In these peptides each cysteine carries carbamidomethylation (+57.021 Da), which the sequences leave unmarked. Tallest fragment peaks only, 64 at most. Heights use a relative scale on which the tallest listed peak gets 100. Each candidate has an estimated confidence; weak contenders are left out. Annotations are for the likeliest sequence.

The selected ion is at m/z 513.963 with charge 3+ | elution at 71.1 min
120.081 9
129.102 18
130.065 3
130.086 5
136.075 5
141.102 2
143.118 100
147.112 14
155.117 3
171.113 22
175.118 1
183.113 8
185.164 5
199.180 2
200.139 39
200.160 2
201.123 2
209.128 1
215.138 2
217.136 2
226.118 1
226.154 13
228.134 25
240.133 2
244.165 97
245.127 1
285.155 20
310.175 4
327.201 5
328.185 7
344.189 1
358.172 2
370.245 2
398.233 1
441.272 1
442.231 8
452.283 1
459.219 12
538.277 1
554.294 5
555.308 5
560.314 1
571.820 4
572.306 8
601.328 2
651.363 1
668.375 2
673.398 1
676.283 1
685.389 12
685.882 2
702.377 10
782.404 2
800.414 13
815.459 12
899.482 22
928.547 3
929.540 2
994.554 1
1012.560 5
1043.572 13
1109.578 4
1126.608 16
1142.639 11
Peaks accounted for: 147.112 = y1, 244.165 = y2, 601.328 = y5, 702.377 = y6, 815.459 = y7, 928.547 = y8, 1043.572 = y9, 1142.639 = y10, 571.820 = y10 2+, 685.389 = y12 2+, 171.113 = b2, 285.155 = b3, 129.102 = y1-H2O, 130.086 = y1-NH3, 226.154 = y2-H2O, 143.118 = a2, 200.139 = internal-IN-CO, 215.138 = internal-IT, 228.134 = internal-IN, 327.201 = internal-NIV, 328.185 = internal-IVD, 344.189 = internal-TNK, 358.172 = internal-NKD, 441.272 = internal-IVDI, 442.231 = internal-NIVD, 459.219 = internal-TNKD
Proposed sequence: GINIVDIITNKDPK
Match confidence: 0.99
Mods: none
Molecular formula: C68H118N18O22
Calculated mass: 1538.8668 Da
Intensity explained: 75%
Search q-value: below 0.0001
Protein: Fatty acid synthase (A0A7M7H896)
Location: 557-570
Order not shown by the fragments: G1-I2, N10-D12

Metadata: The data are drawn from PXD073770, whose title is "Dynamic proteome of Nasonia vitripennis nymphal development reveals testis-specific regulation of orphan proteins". The sample is from Nasonia vitripennis. Proteolytic enzyme: trypsin. Instrument of acquisition: Q Exactive HF.